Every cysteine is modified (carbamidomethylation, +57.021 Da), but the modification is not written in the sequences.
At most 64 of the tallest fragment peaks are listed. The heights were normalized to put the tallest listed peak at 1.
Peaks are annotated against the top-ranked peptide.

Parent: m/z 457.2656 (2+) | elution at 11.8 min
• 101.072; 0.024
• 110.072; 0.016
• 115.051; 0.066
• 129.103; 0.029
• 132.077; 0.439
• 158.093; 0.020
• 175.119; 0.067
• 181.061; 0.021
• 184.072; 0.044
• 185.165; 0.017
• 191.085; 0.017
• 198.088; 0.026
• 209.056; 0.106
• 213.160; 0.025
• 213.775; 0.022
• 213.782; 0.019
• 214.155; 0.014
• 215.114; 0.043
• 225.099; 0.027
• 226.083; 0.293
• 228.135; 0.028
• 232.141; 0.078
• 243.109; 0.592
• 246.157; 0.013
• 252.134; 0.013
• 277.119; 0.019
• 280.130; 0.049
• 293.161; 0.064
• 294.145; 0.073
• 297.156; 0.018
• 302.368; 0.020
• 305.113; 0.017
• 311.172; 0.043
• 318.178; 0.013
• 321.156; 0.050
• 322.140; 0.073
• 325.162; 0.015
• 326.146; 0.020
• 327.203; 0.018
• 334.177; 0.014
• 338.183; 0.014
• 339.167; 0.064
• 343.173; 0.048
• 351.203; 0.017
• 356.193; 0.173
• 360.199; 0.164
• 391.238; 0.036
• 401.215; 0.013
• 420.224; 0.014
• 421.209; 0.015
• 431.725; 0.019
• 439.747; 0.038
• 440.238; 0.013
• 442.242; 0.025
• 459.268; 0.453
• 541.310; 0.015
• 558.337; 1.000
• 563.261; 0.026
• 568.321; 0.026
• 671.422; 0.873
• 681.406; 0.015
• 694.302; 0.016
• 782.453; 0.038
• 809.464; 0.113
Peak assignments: 101.072: immonium Q, 158.093: y1-NH3, 175.119: y1, 185.165: IV-CO internal, 213.160: IV internal, 215.114: a2, 225.099: b2-H2O, 226.083: b2-NH3, 228.135: VQ internal, 232.141: y2, 243.109: b2, 327.203: VVQ internal, 338.183: b3-H2O, 339.167: b3-NH3, 343.173: y3-NH3, 356.193: b3, 360.199: y3, 442.242: y4-NH3, 459.268: y4, 541.310: y5-NH3, 558.337: y5, 671.422: y6, 782.453: y7-NH3
Putative peptide: NQIVVQGR (prob. 99%)
Error: +2.8 ppm
Bond coverage: 6 of 7
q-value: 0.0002
Precursor neutral mass: 912.517 Da
Peptide ends: one end was not made by the enzyme

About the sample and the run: Biological source: Legionella pneumophila. Digestion protease: trypsin. Instrument used: Q Exactive. Fragmentation used: HCD.